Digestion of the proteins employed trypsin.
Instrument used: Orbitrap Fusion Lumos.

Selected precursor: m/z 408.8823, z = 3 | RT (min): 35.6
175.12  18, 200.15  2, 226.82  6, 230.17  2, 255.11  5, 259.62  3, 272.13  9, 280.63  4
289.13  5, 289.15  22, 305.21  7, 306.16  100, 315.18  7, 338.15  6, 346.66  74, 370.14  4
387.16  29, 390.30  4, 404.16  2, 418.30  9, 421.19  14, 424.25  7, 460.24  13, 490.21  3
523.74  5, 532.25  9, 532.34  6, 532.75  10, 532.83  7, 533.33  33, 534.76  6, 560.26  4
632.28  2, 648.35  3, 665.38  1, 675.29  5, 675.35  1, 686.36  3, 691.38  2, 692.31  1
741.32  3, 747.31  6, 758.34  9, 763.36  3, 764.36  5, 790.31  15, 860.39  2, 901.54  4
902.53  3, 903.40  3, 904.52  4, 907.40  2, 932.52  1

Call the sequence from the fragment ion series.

The precursor sits at m/z 408.8823 with charge 3+, so the neutral mass is 1223.625 Da.

y ladder, read from the C-terminal end, beginning with water plus a proton (19.018):
y1 175.12: +156.10 = R
y2 306.16: +131.04 = M
y3 421.19: +115.03 = D
y5 692.31: +271.12 = perhaps D + R (order unknown)
What remains between the final y ion and the whole peptide (MH+)? 532.32 = perhaps D + L/I, or E + V, after taking off the terminal +304.21 (order unknown)

For the b series, read from the N-terminus and start from a proton (1.007):
b1 418.30: +417.29 = L/I with the terminal +304.21
b2 533.33: +115.03 = D
b3 648.35: +115.02 = D

From b 648.35, y 421.19 and the neutral mass: 156.10 = R

The matched sequence, [TMTpro]-IDDRDMR, has a theoretical mass of 1223.625 Da. Telling L from I takes more than these masses.

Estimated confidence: firm
Fragment ions: y2 (306.16), y5^2 (346.66), b2 (533.33), int(DDR) (387.16), y4^2 (289.15), y1 (175.12), y6-NH3 (790.31), y3 (421.19), b5^2 (460.24), int(DR) (272.13), b1 (418.30), cleaved tag (305.21), y5-NH3^2 (338.15), y5-NH3 (675.29), y2-NH3 (289.13), a1 (390.30), y4-NH3 (560.26), y4-NH3^2 (280.63), b3 (648.35), y3-NH3 (404.16), y5 (692.31)